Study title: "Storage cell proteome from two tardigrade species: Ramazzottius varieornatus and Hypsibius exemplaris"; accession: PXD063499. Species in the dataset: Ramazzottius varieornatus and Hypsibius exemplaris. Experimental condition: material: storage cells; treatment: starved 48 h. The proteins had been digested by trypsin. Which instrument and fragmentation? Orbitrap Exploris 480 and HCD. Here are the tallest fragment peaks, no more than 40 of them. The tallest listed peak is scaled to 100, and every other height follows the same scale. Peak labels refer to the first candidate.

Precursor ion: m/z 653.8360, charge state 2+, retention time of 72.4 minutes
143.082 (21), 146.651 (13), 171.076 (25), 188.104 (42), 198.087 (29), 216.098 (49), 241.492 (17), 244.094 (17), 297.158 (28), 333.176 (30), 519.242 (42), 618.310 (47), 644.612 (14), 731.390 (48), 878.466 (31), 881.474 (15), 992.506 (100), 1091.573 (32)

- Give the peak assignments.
  a2 at 188.10, b2-H2O at 198.09, b2 at 216.10, int ADG at 244.09, b3-H2O at 297.16, y3 at 333.18, y5 at 519.24, y6 at 618.31, y7 at 731.39, y8 at 878.47, y9 at 992.51, y10 at 1091.57

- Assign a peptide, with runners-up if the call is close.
  NTVNFLVADGEK - near certain

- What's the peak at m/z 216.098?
  Identity of m/z 216.098: b2 - the first 2 residues (NT), charge 1+.